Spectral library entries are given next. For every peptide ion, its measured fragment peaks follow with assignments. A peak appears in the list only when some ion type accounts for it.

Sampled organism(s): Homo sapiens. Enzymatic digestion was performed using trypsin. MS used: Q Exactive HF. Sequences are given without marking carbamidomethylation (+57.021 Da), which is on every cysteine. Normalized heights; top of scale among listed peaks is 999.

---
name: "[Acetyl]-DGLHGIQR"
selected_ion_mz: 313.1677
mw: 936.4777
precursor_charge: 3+
mz_array: [110.072,305.676,473.285,303.179,130.050,286.152,175.120,143.118,610.344,251.151,416.263,362.218,308.173,390.729,195.088,297.163,223.156,112.087,456.256,158.093,171.114,215.068,187.073,157.109,197.058]
intensity_array: [999,901,873,541,433,359,312,273,167,165,107,101,100,98,78,72,68,67,61,52,47,45,44,35,32]
ion: ["imm H","y5^2","y4","y2","a1","y2-NH3","y1","int. GL-CO","y5","int. LH","y3","y6^2","int. GLH","y7^2","int. HG","y5-NH3^2","int. LH-CO","imm R-NH3","y4-NH3","y1-NH3","int. GL","b2","a2","y1-H2O","b2-H2O"]
Confidence: highly likely

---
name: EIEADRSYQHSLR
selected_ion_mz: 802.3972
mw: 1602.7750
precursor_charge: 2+
mz_array: [793.891,793.393,175.120,523.780,737.876,616.814,110.072,215.140,1092.501,890.457,1429.695,658.799,1401.678,1344.632,649.786,1215.588,243.136,136.077,158.094,1144.550,512.296,615.285,715.346,714.350,225.125,1229.570,706.835,608.304,1074.491]
intensity_array: [999,721,550,495,246,215,159,157,112,105,92,90,84,81,73,72,64,64,60,55,51,50,49,48,46,46,44,42,42]
ion: ["precursor-NH3^2","precursor-H2O^2","y1","y8^2","y12^2","y10^2","imm H","a2","b9","y7","b12","b11^2","a12","y11-NH3","b11-H2O^2","y10-NH3","b2","imm Y","y1-NH3","y9-NH3","y4","b10^2","b12^2","b6","b2-H2O","b10","b12-NH3^2","y10-NH3^2","b9-H2O"]
Confidence: almost certain